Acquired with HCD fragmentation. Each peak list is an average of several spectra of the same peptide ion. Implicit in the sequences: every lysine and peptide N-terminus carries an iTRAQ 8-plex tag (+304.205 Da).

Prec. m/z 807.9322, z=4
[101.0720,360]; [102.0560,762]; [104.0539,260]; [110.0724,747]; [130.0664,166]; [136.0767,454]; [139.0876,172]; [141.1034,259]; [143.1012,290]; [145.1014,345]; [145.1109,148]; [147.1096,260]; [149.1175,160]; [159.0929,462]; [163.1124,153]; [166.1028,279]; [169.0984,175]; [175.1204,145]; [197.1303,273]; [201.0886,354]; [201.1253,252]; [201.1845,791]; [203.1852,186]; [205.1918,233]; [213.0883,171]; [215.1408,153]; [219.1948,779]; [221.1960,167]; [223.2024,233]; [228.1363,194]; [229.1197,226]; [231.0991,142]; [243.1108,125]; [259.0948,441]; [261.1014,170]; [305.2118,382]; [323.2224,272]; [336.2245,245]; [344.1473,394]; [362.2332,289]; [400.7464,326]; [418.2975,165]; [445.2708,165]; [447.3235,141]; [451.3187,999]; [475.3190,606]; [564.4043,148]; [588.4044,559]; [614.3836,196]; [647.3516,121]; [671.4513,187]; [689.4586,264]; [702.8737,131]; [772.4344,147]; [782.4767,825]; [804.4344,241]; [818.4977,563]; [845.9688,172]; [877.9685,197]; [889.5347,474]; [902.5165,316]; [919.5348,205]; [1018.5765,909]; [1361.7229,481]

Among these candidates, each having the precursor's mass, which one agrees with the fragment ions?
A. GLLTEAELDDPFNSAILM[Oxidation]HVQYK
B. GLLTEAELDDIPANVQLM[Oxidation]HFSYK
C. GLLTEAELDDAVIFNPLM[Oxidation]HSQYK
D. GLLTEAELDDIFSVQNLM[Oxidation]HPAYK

Best fit: D

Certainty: 99%
Assignments:
- imm Q, 101.0720
- imm E, 102.0560
- imm M, 104.0539
- imm H, 110.0724
- imm Y, 136.0767
- int(PA-CO), 141.1034
- int(PA), 169.0984
- int(LT-H2O), 197.1303
- int(EA), 201.0886
- int(LD-CO), 201.1253
- int(TE-H2O), 213.0883
- int(LT), 215.1408
- int(VQ), 228.1363
- int(LD), 229.1197
- int(TE), 231.0991
- int(QN), 243.1108
- cleaved tag, 305.2118
- int(LDD), 344.1473
- b1, 362.2332
- a2, 447.3235
- y1, 451.3187
- b2, 475.3190
- b3, 588.4044
- y2, 614.3836
- y8 2+, 647.3516
- b4, 689.4586
- y9-NH3 2+, 702.8737
- y11-CH4SO 2+, 772.4344
- y4, 782.4767
- y11 2+, 804.4344
- b5, 818.4977
- y12-CH4SO 2+, 845.9688
- y12 2+, 877.9685
- b6, 889.5347
- y5-NH3, 902.5165
- y5, 919.5348
- b7, 1018.5765
- b10, 1361.7229